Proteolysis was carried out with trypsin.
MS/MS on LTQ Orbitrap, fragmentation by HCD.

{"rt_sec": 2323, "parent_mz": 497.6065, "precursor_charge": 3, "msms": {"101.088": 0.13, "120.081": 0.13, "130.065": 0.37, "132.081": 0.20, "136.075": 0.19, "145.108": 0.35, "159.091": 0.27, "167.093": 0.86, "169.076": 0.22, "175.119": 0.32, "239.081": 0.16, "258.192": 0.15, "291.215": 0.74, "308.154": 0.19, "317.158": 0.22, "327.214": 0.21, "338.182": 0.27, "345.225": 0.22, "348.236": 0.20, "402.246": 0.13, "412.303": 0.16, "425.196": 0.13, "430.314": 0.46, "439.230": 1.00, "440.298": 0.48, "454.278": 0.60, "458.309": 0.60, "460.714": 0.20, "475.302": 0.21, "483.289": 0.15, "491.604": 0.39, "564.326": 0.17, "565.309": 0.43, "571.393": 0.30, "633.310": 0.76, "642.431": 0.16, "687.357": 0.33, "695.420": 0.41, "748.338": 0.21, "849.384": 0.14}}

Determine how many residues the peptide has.
Number of residues: 11.

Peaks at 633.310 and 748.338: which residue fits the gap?
Measured gap 115.028 versus residue mass 115.027: a match to aspartate (D).

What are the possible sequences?
(+144.10)-LSIIATDH(+57.02)TYR [90%]

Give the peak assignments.
136.075 = imm. Y; 145.108 = intact tag; 175.119 = y_1; 258.192 = b_1; 308.154 = y_4-H2O²⁺; 317.158 = y_4²⁺; 327.214 = b_2-H2O; 338.182 = y_2; 345.225 = b_2; 425.196 = y_6²⁺; 430.314 = a_3; 439.230 = y_3; 440.298 = b_3-H2O; 458.309 = b_3; 460.714 = y_7²⁺; 491.604 = precursor-H2O³⁺; 571.393 = b_4; 633.310 = y_4; 642.431 = b_5; 748.338 = y_5; 849.384 = y_6